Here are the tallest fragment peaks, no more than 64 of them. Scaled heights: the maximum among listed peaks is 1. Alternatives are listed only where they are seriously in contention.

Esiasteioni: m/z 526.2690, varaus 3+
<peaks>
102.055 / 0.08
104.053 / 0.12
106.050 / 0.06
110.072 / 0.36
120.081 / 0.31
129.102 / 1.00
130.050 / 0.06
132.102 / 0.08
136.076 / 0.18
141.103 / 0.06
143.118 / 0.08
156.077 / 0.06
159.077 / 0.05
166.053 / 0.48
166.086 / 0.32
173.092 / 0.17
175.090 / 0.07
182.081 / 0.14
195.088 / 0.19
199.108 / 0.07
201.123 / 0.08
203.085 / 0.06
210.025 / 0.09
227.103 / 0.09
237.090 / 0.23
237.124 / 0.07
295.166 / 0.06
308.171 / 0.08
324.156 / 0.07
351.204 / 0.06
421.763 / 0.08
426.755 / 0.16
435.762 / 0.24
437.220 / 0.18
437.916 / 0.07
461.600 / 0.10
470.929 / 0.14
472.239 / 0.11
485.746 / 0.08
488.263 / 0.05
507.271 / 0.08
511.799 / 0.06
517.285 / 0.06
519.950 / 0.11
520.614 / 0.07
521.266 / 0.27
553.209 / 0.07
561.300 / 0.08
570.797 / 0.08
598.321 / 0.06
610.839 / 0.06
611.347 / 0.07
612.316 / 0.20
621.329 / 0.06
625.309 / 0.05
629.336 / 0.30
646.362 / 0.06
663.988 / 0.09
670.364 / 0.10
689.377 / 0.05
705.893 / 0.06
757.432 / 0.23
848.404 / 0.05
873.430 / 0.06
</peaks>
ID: GHISGGHINPAVTVAM(ox)
Conf.: high
Modifications: oxidation on M16
Molecular formula: C67H109N21O21S
Calculated mass: 1575.7828 Da
Mass error: +1.5 ppm
Matched intensity: 31%
Bond coverage: 9 of 15
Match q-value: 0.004
Organism: Homo sapiens
Measured neutral mass: 1575.785 Da
Peptide ends: one end was not made by the enzyme
Ions assigned: 102.055 -> y1-64, 104.053 -> immonium M, 110.072 -> immonium H, 166.053 -> y1, 173.092 -> y2-64, 195.088 -> b2, 237.090 -> y2, 308.171 -> b3, 437.220 -> b9(2+), 485.746 -> b10(2+), 521.266 -> b11(2+), 570.797 -> b12(2+), 612.316 -> b13-18(2+), 621.329 -> b13(2+), 873.430 -> b9

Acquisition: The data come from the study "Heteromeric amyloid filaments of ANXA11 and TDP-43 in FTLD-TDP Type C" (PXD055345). Source species: Homo sapiens. Sample conditions: material: prefrontal cortex, sarkosyl-insoluble filament extract; clinical group: FTLD-TDP type C; extract: sarkosyl-insoluble, chymotrypsin digest; fraction: 4. Proteolysis was carried out with chymotrypsin. Mass spectrometer Q Exactive Plus, fragmentation HCD.